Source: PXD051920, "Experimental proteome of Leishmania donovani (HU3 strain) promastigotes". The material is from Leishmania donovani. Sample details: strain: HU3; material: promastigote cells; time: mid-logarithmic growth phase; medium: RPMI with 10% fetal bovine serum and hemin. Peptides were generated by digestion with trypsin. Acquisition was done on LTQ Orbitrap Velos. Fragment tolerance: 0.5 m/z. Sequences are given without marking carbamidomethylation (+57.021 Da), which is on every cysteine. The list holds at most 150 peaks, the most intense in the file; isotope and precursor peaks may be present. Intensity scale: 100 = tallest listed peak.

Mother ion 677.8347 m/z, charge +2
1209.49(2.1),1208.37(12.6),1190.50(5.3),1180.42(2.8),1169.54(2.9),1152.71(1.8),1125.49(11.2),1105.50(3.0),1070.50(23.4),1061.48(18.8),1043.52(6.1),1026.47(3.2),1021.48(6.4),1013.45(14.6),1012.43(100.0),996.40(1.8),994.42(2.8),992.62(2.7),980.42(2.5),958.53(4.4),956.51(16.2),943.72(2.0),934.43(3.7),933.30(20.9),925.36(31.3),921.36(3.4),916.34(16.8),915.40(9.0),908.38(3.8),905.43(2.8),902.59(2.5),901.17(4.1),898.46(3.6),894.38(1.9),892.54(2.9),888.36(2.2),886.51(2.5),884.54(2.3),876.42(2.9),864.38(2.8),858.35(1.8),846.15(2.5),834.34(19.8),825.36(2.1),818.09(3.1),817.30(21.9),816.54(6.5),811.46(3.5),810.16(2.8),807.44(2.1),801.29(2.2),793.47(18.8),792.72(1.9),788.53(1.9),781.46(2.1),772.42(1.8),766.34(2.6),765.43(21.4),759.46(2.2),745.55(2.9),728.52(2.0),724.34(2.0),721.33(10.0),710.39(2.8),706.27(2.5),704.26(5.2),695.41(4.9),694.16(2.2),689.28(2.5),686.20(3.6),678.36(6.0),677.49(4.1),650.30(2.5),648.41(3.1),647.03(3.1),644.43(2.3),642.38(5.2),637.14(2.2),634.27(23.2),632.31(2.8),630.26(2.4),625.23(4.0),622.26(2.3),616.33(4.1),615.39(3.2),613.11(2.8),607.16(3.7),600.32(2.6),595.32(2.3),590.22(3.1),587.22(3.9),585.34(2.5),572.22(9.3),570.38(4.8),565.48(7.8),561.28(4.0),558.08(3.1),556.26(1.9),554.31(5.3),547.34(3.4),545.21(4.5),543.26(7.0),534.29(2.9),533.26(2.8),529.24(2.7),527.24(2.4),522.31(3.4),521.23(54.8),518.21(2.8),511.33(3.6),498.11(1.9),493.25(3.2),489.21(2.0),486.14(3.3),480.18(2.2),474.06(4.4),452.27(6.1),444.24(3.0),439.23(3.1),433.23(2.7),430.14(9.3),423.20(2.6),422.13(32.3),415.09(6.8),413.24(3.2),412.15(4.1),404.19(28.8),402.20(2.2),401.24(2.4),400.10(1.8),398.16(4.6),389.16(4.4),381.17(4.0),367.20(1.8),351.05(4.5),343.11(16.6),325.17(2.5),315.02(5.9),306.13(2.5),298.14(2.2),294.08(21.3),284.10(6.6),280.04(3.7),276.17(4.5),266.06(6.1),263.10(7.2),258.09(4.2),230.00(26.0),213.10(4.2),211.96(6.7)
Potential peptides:
  DNISCMIVQFK | 99%
Elemental formula: C58H95N15O18S2
Monoisotopic mass: 1353.6421 Da
Precursor mass error: +9.4 ppm
Cleavages seen: 9 of 10
Observed mass: 1353.655 Da
Residues the ladder does not order: D1-N2
Peak assignments: 211.96 b2-H2O; 230.00 b2; 294.08 y2; 325.17 b3-H2O; 343.11 b3; 404.19 y3-H2O; 412.15 b4-H2O; 422.13 y3; 423.20 y3 isotope; 430.14 b4; 521.23 y4; 522.31 y4 isotope; 572.22 b5-H2O; 590.22 b5; 634.27 y5; 721.33 b6; 765.43 y6; 766.34 y6 isotope; 817.30 b7-NH3; 834.34 b7; 908.38 y7-NH3; 915.40 b8-H2O; 916.34 b8-NH3; 925.36 y7; 933.30 b8; 934.43 b8 isotope; 994.42 y8-H2O; 1012.43 y8; 1013.45 y8 isotope; 1061.48 b9; 1125.49 y9; 1190.50 b10-H2O; 1208.37 b10; 1209.49 b10 isotope